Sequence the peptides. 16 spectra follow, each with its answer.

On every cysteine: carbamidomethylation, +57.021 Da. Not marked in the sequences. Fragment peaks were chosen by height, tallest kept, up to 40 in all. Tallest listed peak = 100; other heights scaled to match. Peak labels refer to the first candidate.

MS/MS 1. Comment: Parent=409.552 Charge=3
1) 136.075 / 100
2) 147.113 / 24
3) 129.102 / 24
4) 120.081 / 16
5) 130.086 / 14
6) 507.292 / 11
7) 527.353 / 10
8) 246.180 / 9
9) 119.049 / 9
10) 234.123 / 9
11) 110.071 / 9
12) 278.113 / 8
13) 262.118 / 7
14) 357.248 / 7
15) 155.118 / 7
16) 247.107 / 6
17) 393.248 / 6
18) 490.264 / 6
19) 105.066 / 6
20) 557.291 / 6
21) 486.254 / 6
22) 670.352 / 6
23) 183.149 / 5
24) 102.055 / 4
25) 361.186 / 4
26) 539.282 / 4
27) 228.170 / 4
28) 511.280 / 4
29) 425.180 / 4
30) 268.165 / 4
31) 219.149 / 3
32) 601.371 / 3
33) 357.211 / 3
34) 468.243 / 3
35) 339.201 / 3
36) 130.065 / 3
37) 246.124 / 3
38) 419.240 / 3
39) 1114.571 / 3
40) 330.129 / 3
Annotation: 147.113 y1 +K | 246.180 y2 +V | 393.248 y3 +F | 507.292 y4 +N | 670.352 y5 +Y | 228.170 b2 +KV | 357.211 b3 +E | 486.254 b4 +E | 557.291 b5 +A | 129.102 y1-H2O | 130.086 y1-NH3 | 490.264 y4-NH3 | 339.201 b3-H2O | 468.243 b4-H2O | 539.282 b5-H2O | 234.123 internal NF-CO | 262.118 internal NF | 278.113 internal YN | 330.129 internal EEA | 361.186 internal NFV | 425.180 internal YNF | 102.055 immonium E | 120.081 immonium F | 136.075 immonium Y
Match: KVEEAYNFVK 99%
Elemental formula: C57H87N13O17; Calculated monoisotopic mass: 1225.6343 Da; Matched intensity: 77%; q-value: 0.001

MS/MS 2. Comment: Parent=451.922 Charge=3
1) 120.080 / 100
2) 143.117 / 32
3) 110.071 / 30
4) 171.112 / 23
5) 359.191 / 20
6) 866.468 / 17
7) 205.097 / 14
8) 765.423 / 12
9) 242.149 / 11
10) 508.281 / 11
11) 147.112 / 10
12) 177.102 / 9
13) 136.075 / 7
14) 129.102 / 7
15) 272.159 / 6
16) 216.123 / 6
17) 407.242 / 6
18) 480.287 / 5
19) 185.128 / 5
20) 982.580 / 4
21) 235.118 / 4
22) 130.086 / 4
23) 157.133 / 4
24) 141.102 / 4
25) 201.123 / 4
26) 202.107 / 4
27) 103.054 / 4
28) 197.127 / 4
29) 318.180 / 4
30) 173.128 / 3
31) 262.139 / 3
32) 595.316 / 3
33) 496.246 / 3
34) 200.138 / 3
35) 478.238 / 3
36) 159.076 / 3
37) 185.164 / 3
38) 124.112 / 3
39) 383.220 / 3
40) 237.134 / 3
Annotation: 147.112 y1 +K | 262.139 y2 +D | 359.191 y3 +P | 496.246 y4 +H | 595.316 y5 +V | 765.423 y7 +GL | 866.468 y8 +T | 205.097 b2 +FG | 318.180 b3 +L | 129.102 y1-H2O | 130.086 y1-NH3 | 478.238 y4-H2O | 177.102 a2 | 143.117 internal GL-CO | 157.133 internal LA-CO | 159.076 internal TG | 171.112 internal GL | 173.128 internal VT-CO | 185.128 internal LA | 201.123 internal VT | 235.118 internal HP | 237.134 internal VH | 242.149 internal GLA | 272.159 internal AVT | 110.071 immonium H | 120.080 immonium F
Match: FGLAVTGLVHPDK 99%
Elemental formula: C63H100N16O17; Calculated monoisotopic mass: 1352.7452 Da; Matched intensity: 84%; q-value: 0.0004

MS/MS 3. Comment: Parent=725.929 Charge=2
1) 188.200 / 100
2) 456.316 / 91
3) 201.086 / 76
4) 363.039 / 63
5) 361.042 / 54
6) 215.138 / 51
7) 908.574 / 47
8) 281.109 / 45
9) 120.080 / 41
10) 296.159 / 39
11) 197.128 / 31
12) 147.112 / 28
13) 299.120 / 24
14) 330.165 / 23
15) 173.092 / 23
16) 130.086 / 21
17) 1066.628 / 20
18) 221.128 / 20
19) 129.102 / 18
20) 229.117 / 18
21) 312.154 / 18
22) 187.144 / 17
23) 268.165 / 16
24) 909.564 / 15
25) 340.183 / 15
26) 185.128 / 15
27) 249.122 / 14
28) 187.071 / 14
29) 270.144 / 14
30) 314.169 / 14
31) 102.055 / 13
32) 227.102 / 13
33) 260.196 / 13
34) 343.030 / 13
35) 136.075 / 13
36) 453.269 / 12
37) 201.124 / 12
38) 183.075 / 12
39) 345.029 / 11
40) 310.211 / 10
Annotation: 147.112 y1 +K | 260.196 y2 +L | 456.316 y4 +PV | 908.574 y8 | 201.086 b2 +EA | 314.169 b3 +L | 129.102 y1-H2O | 130.086 y1-NH3 | 183.075 b2-H2O | 296.159 b3-H2O | 102.055 a1 | 173.092 a2 | 310.211 internal LPV | 340.183 internal PEL | 453.269 internal PELL
Match: EALAGTPELLPVLK 90%
Elemental formula: C67H115N15O20; Calculated monoisotopic mass: 1449.8443 Da; Matched intensity: 39%; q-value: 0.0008

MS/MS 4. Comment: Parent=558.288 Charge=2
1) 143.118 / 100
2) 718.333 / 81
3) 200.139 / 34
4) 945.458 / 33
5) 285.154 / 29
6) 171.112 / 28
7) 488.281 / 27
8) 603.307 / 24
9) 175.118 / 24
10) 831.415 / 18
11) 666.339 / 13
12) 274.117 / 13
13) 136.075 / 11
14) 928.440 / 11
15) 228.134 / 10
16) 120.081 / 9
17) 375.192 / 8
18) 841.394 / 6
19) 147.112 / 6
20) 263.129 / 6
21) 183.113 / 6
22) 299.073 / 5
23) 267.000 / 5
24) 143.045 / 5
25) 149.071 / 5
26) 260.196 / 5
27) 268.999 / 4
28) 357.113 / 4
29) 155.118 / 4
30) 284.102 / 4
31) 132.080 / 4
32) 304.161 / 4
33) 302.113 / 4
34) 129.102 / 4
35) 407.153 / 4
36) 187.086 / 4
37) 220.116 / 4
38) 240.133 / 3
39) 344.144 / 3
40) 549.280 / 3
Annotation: 175.118 y1 +R | 304.161 y2 +E | 488.281 y4 +LA | 603.307 y5 +D | 718.333 y6 +D | 831.415 y7 +I | 945.458 y8 +N | 171.112 b2 +GI | 285.154 b3 +N | 928.440 y8-NH3 | 143.118 a2 | 549.280 p-H2O²⁺ | 200.139 internal IN-CO | 228.134 internal IN | 344.144 internal IDD
Match: GINIDDLAER 99%
Elemental formula: C46H78N14O18; Calculated monoisotopic mass: 1114.5619 Da; Matched intensity: 75%; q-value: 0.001

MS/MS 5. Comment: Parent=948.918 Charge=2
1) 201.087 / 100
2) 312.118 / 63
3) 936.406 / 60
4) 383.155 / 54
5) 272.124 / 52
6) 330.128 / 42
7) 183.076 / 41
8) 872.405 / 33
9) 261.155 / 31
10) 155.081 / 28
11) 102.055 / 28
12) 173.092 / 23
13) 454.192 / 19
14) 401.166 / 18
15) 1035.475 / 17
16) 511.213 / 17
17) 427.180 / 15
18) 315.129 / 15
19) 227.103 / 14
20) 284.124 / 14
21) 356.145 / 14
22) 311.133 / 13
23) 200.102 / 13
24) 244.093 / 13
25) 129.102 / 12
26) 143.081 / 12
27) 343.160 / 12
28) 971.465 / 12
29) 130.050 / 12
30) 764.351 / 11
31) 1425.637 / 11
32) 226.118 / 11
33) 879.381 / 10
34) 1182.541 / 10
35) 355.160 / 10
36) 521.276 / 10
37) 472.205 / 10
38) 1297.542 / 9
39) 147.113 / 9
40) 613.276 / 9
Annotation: 147.113 y1 +K | 261.155 y2 +N | 1182.541 y10 | 1425.637 y13 +GAD | 201.087 b2 +EA | 330.128 b3 +E | 401.166 b4 +A | 472.205 b5 +A | 129.102 y1-H2O | 183.076 b2-H2O | 312.118 b3-H2O | 383.155 b4-H2O | 454.192 b5-H2O | 511.213 b6-H2O | 102.055 a1 | 173.092 a2 | 143.081 internal AA | 200.102 internal AAG | 244.093 internal DQ | 272.124 internal AEA | 315.129 internal AGAD | 343.160 internal AEAA
Match: EAEAAGADYVGDQDMINK 90%
Elemental formula: C78H121N21O32S; Calculated monoisotopic mass: 1895.8207 Da; Matched intensity: 67%; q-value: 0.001

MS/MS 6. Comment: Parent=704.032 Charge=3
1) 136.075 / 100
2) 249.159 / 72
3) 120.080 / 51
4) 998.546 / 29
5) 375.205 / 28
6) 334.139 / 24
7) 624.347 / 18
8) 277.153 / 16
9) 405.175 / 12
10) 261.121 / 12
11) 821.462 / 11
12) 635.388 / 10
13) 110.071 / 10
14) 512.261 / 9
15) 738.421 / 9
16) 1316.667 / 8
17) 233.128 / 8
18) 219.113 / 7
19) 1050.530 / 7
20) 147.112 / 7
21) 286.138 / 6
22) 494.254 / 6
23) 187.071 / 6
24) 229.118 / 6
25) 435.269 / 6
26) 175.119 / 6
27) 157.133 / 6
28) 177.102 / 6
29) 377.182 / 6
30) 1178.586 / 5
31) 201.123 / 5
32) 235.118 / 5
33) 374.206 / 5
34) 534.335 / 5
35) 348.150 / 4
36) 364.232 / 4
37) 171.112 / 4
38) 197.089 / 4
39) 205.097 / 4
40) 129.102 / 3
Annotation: 147.112 y1 +K | 375.205 y3 +PM | 512.261 y4 +H | 738.421 y6 +IL | 998.546 y8 +PY | 1316.667 y11 +GFN | 277.153 b2 +YI | 129.102 y1-H2O | 261.121 y2-NH3 | 494.254 y4-H2O | 249.159 a2 | 171.112 internal IG | 177.102 internal GF-CO | 187.071 internal GE | 205.097 internal GF | 219.113 internal FA | 235.118 internal HP | 334.139 internal GEF | 348.150 internal EFA | 364.232 internal ILH | 374.206 internal PYI | 405.175 internal GEFA | 624.347 internal PYILH | 110.071 immonium H | 120.080 immonium F | 136.075 immonium Y
Match: YIGEFAIGFNPYILHPMK 90%
Elemental formula: C103H148N22O24S; Calculated monoisotopic mass: 2109.0758 Da; Matched intensity: 83%; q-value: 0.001

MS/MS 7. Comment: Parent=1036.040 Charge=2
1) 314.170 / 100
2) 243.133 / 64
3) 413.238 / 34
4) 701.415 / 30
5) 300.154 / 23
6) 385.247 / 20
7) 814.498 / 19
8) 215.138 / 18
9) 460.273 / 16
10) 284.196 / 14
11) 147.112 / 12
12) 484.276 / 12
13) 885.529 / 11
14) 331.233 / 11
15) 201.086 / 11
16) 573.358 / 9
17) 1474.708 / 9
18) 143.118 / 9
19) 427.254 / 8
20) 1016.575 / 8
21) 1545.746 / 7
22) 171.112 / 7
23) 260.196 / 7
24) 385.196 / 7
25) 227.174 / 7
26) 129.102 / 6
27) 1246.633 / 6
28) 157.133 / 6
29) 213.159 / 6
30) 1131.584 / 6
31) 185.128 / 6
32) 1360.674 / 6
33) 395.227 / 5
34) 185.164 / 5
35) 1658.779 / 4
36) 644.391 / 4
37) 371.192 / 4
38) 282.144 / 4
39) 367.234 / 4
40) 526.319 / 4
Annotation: 147.112 y1 +K | 260.196 y2 +L | 331.233 y3 +A | 460.273 y4 +E | 573.358 y5 +I | 644.391 y6 +A | 701.415 y7 +G | 814.498 y8 +L | 885.529 y9 +A | 1016.575 y10 +M | 1246.633 y12 +DD | 1360.674 y13 +N | 1474.708 y14 +N | 1545.746 y15 +A | 243.133 b2 +IE | 314.170 b3 +A | 413.238 b4 +V | 526.319 b5 +L | 129.102 y1-H2O | 395.227 b4-H2O | 215.138 a2 | 143.118 internal AV-CO | 157.133 internal LA-CO | 171.112 internal AV | 185.128 internal LA | 185.164 internal VL-CO | 201.086 internal EA | 213.159 internal VL | 282.144 internal EAV-H2O | 284.196 internal AVL | 300.154 internal EAV | 371.192 internal GAIE | 427.254 internal IEAL
Match: IEAVLANNDDMALGAIEALK 99%
Elemental formula: C89H151N23O31S; Calculated monoisotopic mass: 2070.0667 Da; Matched intensity: 89%; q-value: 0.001

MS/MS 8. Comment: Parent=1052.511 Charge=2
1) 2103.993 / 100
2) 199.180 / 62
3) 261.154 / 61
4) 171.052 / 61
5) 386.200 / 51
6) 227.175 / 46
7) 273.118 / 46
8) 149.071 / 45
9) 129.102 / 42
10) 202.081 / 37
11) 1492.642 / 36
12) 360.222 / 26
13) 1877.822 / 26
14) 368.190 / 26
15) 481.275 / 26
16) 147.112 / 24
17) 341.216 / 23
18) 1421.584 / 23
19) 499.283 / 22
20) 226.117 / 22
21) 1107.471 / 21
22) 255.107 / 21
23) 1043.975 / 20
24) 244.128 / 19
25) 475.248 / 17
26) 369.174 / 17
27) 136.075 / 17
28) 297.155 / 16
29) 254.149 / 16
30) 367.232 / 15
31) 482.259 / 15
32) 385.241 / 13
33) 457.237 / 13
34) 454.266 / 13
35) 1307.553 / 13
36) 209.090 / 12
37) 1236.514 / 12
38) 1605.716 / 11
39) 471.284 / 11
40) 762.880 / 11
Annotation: 147.112 y1 +K | 261.154 y2 +N | 360.222 y3 +V | 475.248 y4 +D | 1107.471 y9 | 1236.514 y10 +E | 1307.553 y11 +A | 1421.584 y12 +N | 1492.642 y13 +A | 1605.716 y14 +I | 1877.822 y17 +NSA | 227.175 b2 +LL | 341.216 b3 +N | 499.283 b5 +SA | 129.102 y1-H2O | 244.128 y2-NH3 | 457.237 y4-H2O | 481.275 b5-H2O | 482.259 b5-NH3 | 199.180 a2 | 1043.975 p-NH3²⁺ | 2103.993 p | 202.081 internal NS | 255.107 internal NSA-H2O | 273.118 internal NSA | 386.200 internal LNSA | 136.075 immonium Y
Match: LLNSAIANAEHNYSMDVNK 99%
Elemental formula: C89H142N26O31S; Calculated monoisotopic mass: 2103.0055 Da; Matched intensity: 75%; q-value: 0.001

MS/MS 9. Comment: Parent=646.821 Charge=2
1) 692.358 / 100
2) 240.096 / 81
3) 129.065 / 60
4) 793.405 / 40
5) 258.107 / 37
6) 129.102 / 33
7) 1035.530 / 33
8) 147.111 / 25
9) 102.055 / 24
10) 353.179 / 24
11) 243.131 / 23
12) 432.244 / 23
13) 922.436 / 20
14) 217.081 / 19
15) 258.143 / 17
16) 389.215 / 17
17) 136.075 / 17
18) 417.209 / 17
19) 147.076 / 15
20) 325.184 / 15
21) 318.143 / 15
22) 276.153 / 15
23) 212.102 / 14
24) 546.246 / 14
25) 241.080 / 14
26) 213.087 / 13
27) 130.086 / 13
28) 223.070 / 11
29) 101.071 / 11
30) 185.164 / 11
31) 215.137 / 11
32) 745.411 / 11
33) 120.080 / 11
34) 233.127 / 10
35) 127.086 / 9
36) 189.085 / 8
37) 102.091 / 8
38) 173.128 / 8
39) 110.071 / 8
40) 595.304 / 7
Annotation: 147.111 y1 +K | 276.153 y2 +E | 432.244 y4 +GV | 595.304 y5 +Y | 692.358 y6 +P | 793.405 y7 +T | 922.436 y8 +E | 1035.530 y9 +L | 258.107 b2 +EQ | 129.102 y1-H2O | 130.086 y1-NH3 | 258.143 y2-H2O | 240.096 b2-H2O | 241.080 b2-NH3 | 353.179 b3-H2O | 102.055 a1 | 215.137 internal LE-CO | 243.131 internal LE | 318.143 internal PYG | 417.209 internal PYGV | 101.071 immonium Q | 136.075 immonium Y
Match: EQLETPYGVEK 99%
Elemental formula: C57H89N13O21; Calculated monoisotopic mass: 1291.6296 Da; Matched intensity: 69%; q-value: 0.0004

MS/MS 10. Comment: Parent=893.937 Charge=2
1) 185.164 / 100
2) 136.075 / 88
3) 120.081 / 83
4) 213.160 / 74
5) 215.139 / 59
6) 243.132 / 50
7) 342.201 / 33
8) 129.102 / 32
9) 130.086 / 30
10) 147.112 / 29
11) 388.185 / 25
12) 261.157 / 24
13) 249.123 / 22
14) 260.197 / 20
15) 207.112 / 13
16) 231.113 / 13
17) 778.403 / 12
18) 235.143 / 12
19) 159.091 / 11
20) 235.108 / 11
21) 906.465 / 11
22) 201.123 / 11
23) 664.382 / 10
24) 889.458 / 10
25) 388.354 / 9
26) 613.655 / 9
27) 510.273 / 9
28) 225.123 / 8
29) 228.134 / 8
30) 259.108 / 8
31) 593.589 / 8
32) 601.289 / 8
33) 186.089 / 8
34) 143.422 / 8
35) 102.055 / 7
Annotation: 147.112 y1 +K | 260.197 y2 +L | 778.403 y7 | 906.465 y8 +Q | 213.160 b2 +VL | 342.201 b3 +E | 129.102 y1-H2O | 130.086 y1-NH3 | 185.164 a2 | 186.089 internal NA | 215.139 internal LE-CO | 225.123 internal LE-H2O | 243.132 internal LE | 102.055 immonium E | 120.081 immonium F | 136.075 immonium Y
Match: VLEFDNYQDAFNALK 90%
Elemental formula: C82H119N19O26; Calculated monoisotopic mass: 1785.8574 Da; Matched intensity: 74%; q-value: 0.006

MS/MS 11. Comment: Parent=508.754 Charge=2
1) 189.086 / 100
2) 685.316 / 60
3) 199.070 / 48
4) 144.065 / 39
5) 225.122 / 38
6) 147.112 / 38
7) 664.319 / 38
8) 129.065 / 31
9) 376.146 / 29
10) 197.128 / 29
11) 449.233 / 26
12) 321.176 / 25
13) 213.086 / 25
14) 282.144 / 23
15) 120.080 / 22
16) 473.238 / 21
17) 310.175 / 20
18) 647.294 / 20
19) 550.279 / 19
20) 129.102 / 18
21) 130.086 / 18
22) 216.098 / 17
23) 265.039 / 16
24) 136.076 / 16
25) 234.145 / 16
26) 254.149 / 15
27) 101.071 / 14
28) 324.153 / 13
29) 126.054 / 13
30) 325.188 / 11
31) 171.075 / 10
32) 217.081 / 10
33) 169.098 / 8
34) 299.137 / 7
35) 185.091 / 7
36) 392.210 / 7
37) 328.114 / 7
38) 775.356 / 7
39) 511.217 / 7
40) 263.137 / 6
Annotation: 147.112 y1 +K | 234.145 y2 +S | 321.176 y3 +S | 392.210 y4 +A | 449.233 y5 +G | 550.279 y6 +T | 664.319 y7 +N | 225.122 b2 +[Gln->pyro-Glu]-QL | 282.144 b3 +G | 129.102 y1-H2O | 130.086 y1-NH3 | 647.294 y7-NH3 | 324.153 y7-NH3²⁺ | 775.356 y9-NH3 | 197.128 a2 | 254.149 a3 | 216.098 internal GAS | 101.071 immonium Q
Match: [Gln->pyro-Glu]-QLGANTGASSK 99%
Elemental formula: C41H69N13O17; Calculated monoisotopic mass: 1015.4934 Da; Matched intensity: 43%; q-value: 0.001

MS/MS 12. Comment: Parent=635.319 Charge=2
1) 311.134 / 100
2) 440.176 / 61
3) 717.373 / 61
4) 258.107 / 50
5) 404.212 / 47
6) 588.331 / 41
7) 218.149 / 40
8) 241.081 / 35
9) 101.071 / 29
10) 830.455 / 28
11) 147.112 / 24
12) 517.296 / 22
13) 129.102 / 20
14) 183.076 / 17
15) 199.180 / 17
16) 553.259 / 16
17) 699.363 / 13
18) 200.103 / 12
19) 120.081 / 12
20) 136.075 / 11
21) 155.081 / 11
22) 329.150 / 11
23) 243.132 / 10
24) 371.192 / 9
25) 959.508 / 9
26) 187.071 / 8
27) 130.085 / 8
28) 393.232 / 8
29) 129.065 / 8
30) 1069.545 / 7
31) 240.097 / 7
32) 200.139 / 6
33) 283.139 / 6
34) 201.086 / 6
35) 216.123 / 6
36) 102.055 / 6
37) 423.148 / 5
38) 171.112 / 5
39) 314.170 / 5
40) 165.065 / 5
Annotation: 147.112 y1 +K | 218.149 y2 +A | 404.212 y4 +GE | 517.296 y5 +L | 588.331 y6 +A | 717.373 y7 +E | 830.455 y8 +L | 959.508 y9 +E | 183.076 b2 +[Gln->pyro-Glu]-QA | 311.134 b3 +Q | 440.176 b4 +E | 553.259 b5 +L | 129.102 y1-H2O | 130.085 y1-NH3 | 200.139 y2-H2O | 699.363 y7-H2O | 1069.545 y10-H2O | 165.065 b2-H2O | 423.148 b4-NH3 | 155.081 a2 | 283.139 a3 | 171.112 internal LG | 187.071 internal GE | 200.103 internal AQ | 201.086 internal EA | 240.097 internal QE-H2O | 243.132 internal EL | 258.107 internal QE | 314.170 internal LEA | 371.192 internal QEL | 101.071 immonium Q | 102.055 immonium E
Match: [Gln->pyro-Glu]-QAQELEALGEAK 99%
Elemental formula: C54H88N14O21; Calculated monoisotopic mass: 1268.6248 Da; Matched intensity: 87%; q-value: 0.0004

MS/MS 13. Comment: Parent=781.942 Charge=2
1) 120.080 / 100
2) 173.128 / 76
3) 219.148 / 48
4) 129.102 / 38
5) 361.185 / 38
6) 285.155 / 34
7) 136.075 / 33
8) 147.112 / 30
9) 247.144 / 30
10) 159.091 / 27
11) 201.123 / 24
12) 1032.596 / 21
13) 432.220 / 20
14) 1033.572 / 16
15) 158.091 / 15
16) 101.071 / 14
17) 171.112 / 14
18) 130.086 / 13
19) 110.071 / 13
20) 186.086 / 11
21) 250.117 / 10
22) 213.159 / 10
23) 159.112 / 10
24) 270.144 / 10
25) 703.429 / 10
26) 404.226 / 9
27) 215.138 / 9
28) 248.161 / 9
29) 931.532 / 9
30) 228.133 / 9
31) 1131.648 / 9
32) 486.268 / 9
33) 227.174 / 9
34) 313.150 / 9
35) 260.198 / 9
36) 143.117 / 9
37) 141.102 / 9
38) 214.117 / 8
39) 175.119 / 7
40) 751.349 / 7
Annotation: 147.112 y1 +K | 260.198 y2 +I | 703.429 y7 | 931.532 y9 +EV | 1032.596 y10 +T | 1131.648 y11 +V | 247.144 b2 +FV | 361.185 b3 +N | 432.220 b4 +A | 129.102 y1-H2O | 130.086 y1-NH3 | 219.148 a2 | 404.226 a4 | 143.117 internal AV-CO | 158.091 internal NA-CO | 171.112 internal AV | 173.128 internal VT-CO | 186.086 internal NA | 201.123 internal VT | 214.117 internal VN | 215.138 internal TL | 227.174 internal LI | 285.155 internal VNA | 120.080 immonium F
Match: FVNAVTEVASATLIK 99%
Elemental formula: C71H119N17O22; Calculated monoisotopic mass: 1561.8716 Da; Matched intensity: 74%; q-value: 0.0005

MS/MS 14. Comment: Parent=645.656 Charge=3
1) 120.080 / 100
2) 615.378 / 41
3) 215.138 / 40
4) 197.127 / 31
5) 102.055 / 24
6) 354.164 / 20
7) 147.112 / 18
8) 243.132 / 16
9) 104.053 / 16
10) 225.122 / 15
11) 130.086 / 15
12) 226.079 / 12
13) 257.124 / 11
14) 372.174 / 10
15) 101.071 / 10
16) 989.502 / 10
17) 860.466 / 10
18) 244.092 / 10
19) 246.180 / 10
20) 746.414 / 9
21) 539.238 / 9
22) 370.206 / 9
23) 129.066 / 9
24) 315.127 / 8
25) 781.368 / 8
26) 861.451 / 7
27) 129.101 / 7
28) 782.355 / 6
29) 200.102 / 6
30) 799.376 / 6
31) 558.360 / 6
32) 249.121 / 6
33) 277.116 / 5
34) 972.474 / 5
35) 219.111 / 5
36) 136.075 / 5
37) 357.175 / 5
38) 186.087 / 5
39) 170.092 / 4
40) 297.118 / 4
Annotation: 147.112 y1 +K | 246.180 y2 +V | 558.360 y5 +AQL | 615.378 y6 +G | 746.414 y7 +M | 860.466 y8 +N | 989.502 y9 +E | 243.132 b2 +EI | 372.174 b3 +E | 799.376 b7 | 129.101 y1-H2O | 130.086 y1-NH3 | 972.474 y9-NH3 | 225.122 b2-H2O | 354.164 b3-H2O | 781.368 b7-H2O | 782.355 b7-NH3 | 102.055 a1 | 215.138 a2 | 129.066 internal GA | 186.087 internal NA | 200.102 internal AQ | 219.111 internal AF | 226.079 internal EN-H2O | 244.092 internal EN | 249.121 internal FE-CO | 257.124 internal GAQ | 277.116 internal FE | 297.118 internal ENA-H2O | 315.127 internal ENA | 357.175 internal LEN | 370.206 internal GAQL | 101.071 immonium Q | 104.053 immonium M | 120.080 immonium F
Match: EIELENAFENMGAQLVK 99%
Elemental formula: C84H135N21O29S; Calculated monoisotopic mass: 1933.9455 Da; Matched intensity: 90%; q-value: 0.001

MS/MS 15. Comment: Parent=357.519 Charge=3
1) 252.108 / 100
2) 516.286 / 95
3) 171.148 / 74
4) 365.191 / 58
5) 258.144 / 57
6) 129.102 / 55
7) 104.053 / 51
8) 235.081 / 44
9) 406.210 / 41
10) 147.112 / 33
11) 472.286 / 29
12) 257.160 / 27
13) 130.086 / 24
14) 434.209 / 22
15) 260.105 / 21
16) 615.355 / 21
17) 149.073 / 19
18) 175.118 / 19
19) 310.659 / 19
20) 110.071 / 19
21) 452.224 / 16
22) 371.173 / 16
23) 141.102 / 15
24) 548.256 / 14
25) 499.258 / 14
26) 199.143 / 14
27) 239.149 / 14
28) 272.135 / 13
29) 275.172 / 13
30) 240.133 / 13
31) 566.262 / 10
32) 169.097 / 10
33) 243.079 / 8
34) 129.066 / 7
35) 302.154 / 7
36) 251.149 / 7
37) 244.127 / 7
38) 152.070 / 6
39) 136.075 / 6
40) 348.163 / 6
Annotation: 147.112 y1 +K | 275.172 y2 +Q | 406.210 y3 +M | 252.108 b2 +NH | 365.191 b3 +I | 452.224 b4 +S | 566.262 b5 +N | 129.102 y1-H2O | 130.086 y1-NH3 | 257.160 y2-H2O | 258.144 y2-NH3 | 235.081 b2-NH3 | 348.163 b3-NH3 | 434.209 b4-H2O | 548.256 b5-H2O | 251.149 internal HI | 260.105 internal MQ | 104.053 immonium M | 110.071 immonium H
Match: NHISNVMQK 99%
Elemental formula: C44H75N15O14S; Calculated monoisotopic mass: 1069.5339 Da; Matched intensity: 59%; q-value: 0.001

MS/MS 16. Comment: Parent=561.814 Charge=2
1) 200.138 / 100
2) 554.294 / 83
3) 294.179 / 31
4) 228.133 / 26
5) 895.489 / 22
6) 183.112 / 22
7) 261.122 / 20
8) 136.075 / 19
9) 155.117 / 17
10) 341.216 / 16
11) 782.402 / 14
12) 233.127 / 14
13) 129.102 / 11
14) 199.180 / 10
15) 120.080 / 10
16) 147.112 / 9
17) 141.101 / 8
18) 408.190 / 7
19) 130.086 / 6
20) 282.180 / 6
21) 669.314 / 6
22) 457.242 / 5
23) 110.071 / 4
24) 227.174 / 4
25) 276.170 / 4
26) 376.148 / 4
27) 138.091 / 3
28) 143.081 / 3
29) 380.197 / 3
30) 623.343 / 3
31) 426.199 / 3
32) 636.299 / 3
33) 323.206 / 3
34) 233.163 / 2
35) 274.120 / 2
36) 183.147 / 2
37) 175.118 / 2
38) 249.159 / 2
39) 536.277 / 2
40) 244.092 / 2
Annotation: 147.112 y1 +K | 294.179 y2 +F | 457.242 y3 +Y | 554.294 y4 +P | 669.314 y5 +D | 782.402 y6 +L | 895.489 y7 +L | 228.133 b2 +NL | 341.216 b3 +L | 129.102 y1-H2O | 130.086 y1-NH3 | 276.170 y2-H2O | 323.206 b3-H2O | 200.138 a2 | 199.180 internal LL-CO | 227.174 internal LL | 233.127 internal PY-CO | 261.122 internal PY | 376.148 internal DPY | 408.190 internal PYF | 120.080 immonium F | 136.075 immonium Y
Match: NLLLDPYFK 99%
Elemental formula: C55H83N11O14; Calculated monoisotopic mass: 1121.6121 Da; Matched intensity: 82%; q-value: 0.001

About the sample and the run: Digestion: trypsin. The experiment used Q Exactive as its mass spectrometer. Fragments with a clear isotope pattern were recalculated as singly charged ions.